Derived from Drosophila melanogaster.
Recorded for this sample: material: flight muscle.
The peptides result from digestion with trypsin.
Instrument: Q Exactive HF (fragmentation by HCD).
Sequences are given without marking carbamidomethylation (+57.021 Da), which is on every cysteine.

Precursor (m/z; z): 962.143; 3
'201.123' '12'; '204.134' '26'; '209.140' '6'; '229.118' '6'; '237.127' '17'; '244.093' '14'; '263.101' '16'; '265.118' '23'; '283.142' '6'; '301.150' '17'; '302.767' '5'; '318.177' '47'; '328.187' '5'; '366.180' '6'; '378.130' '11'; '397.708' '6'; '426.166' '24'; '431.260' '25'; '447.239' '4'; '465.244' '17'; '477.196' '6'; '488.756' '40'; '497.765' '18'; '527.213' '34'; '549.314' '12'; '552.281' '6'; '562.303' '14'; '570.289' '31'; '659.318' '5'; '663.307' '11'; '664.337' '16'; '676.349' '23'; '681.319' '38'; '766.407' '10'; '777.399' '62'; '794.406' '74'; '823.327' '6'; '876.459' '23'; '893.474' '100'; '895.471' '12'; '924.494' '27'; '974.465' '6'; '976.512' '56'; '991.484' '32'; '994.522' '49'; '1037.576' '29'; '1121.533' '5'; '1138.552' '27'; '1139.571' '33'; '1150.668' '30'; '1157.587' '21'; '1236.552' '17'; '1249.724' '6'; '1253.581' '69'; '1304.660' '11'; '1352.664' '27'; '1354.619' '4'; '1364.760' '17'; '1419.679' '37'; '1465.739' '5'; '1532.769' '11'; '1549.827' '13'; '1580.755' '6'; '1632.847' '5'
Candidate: HVEVSELVTYFDLVDFDVTNMLNGK (prob. 99%)
Modifications: none; Elemental formula: C130H198N30O42S; Monoisotopic mass: 2883.4001 Da; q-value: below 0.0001; Residues the ladder does not order: H1-E3, G24-K25
Labelled peaks:
* 201.123 = internal VT
* 204.134 = y2
* 209.140 = a2
* 229.118 = internal VE
* 263.101 = internal FD
* 265.118 = internal TY
* 301.150 = y3-NH3
* 318.177 = y3
* 328.187 = internal VEV
* 366.180 = b3
* 378.130 = internal DFD
* 397.708 = b7²⁺
* 426.166 = internal YFD
* 431.260 = y4
* 447.239 = b8²⁺
* 465.244 = b4
* 477.196 = internal VDFD
* 488.756 = b9-H2O²⁺
* 497.765 = b9²⁺
* 527.213 = internal TYFD
* 552.281 = b5
* 562.303 = y5
* 570.289 = b10-H2O²⁺
* 659.318 = y6-NH3
* 663.307 = b6-H2O
* 676.349 = y6
* 681.319 = b6
* 766.407 = a7
* 777.399 = y7
* 794.406 = b7
* 876.459 = y8
* 893.474 = b8
* 974.465 = y9-NH3
* 976.512 = b9-H2O
* 991.484 = y9
* 994.522 = b9
* 1121.533 = y10-NH3
* 1138.552 = y10
* 1139.571 = b10-H2O
* 1157.587 = b10
* 1236.552 = y11-NH3
* 1253.581 = y11
* 1304.660 = b11
* 1352.664 = y12
* 1419.679 = b12
* 1465.739 = y13
* 1532.769 = b13
* 1580.755 = y14
Probable co-eluting peptide: DQEGQDVLLFIDNIFR, 2+, precursor 961.49. Ions: b2 244.093, y4 549.314, y5 664.337, y7 924.494, y8 1037.576, y9 1150.668, y10 1249.724, y11 1364.760